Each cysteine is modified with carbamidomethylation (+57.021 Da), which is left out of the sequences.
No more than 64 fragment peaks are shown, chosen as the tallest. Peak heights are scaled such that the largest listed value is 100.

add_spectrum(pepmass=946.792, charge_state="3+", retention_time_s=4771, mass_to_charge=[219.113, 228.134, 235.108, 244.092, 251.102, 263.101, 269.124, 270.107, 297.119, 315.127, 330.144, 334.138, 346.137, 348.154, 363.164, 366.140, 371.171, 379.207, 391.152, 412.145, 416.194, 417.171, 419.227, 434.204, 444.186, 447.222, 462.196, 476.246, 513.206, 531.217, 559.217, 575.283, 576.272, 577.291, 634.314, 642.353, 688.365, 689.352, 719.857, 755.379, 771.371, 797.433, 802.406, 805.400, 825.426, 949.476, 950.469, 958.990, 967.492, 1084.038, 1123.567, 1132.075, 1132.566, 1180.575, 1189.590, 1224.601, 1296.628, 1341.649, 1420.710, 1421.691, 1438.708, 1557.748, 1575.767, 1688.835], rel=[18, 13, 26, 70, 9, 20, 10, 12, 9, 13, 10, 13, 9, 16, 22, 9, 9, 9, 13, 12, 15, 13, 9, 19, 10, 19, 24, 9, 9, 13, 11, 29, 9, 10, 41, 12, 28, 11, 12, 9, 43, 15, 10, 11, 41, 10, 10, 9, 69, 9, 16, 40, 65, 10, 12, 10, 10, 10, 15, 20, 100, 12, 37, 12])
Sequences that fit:
1. GADFANPSYVQIHPTCIPVHGTNQSK (99%)
Modified residues: only the fixed ones
Elemental formula: C124H188N36O39S
Monoisotopic mass: 2837.3555 Da
Backbone bonds with an ion: 12 of 25
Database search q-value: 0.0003
Residues the ladder does not order: G1-D3, N6-Q11, T15-I17, P18-V19, N23-K26
Assignments: 476.246 y4 | 577.291 y5 | 634.314 y6 | 771.371 y7 | 967.492 y9 | 1341.649 y12 | 1438.708 y13 | 719.857 y13++ | 1575.767 y14 | 1688.835 y15 | 1224.601 y22++ | 244.092 b3 | 462.196 b5 | 949.476 y9-H2O | 950.469 y9-NH3 | 1421.691 y13-NH3 | 1557.748 y14-H2O | 1180.575 y21-NH3++ | 444.186 b5-H2O | 559.217 b6-NH3 | 434.204 a5 | 219.113 FA internal | 228.134 VQ internal | 235.108 DF-CO internal | 251.102 SY internal | 263.101 DF internal | 330.144 PSY-H2O internal | 334.138 ADF internal | 348.154 PSY internal | 371.171 CIP internal | 379.207 QIH internal | 447.222 PSYV internal | 575.283 PSYVQ internal | 688.365 PSYVQI internal

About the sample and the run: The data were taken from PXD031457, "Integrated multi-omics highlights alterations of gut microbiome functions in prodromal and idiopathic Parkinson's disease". Experimental condition: organism: human gut metagenome; material: feces. Proteolysis: trypsin. Data were collected on Q Exactive HF.